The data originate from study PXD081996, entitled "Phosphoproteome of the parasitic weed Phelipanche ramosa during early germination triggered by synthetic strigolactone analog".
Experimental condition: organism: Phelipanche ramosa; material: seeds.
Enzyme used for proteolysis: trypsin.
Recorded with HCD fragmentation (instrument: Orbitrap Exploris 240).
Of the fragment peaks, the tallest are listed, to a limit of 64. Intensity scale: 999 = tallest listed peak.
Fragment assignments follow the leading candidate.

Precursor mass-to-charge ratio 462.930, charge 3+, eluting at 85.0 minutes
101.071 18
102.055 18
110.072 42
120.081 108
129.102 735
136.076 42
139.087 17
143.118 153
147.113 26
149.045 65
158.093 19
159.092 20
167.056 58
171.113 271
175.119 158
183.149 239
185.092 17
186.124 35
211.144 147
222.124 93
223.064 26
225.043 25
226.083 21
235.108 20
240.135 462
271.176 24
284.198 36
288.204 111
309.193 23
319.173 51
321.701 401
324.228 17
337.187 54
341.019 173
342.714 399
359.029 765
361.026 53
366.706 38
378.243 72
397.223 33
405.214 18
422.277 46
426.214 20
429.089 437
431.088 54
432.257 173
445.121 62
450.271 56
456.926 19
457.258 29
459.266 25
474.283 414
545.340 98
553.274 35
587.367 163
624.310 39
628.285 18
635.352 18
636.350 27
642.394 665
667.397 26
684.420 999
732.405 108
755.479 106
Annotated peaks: a1 101.07, immonium E 102.06, immonium F 120.08, y1-NH3 158.09, y1 175.12, b2-H2O 226.08, y6^2 366.71, p-H2O^3 456.93, p-NH3^3 457.26, y8^2 459.27, y5 635.35, y6 732.41
Possible sequences:
  QDILGKPELFAR [60%]
  another sequence or form [40%]
Precursor neutral mass: 1385.768 Da